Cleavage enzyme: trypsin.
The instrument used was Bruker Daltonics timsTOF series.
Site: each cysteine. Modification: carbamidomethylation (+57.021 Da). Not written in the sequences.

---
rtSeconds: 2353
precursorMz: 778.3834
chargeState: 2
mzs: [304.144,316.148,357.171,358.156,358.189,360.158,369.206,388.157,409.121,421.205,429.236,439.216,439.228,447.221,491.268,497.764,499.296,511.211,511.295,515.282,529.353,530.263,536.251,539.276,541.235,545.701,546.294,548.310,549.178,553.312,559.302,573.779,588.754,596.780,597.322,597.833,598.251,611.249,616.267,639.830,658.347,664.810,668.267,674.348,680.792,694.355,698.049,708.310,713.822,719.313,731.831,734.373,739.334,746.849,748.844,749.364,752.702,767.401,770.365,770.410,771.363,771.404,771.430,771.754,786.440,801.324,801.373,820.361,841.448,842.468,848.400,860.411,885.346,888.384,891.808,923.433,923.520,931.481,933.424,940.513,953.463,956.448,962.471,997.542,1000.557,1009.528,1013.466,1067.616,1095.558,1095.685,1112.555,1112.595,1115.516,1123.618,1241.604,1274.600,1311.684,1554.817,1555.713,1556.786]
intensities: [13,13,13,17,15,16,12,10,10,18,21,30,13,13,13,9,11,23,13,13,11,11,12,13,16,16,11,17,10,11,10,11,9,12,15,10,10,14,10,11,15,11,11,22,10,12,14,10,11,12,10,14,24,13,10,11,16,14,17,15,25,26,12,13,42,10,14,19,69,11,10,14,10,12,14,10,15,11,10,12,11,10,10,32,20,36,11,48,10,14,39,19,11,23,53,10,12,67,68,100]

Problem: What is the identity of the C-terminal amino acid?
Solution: Y, tyrosine.

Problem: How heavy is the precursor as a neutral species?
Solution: The expression (m/z − 1.00728) × 2 evaluates to 1554.752 Da.

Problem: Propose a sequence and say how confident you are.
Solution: SNLEDGVAFAIEKY - 0.99

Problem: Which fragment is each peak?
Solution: 421.205 is y3-H2O, 439.216 is y3, 541.235 is b5-H2O, 598.251 is b6-H2O, 616.267 is b6, 770.410 is y6, 841.448 is y7, 933.424 is b9, 940.513 is y8, 997.542 is y9, 1112.555 is y10, 1241.604 is y11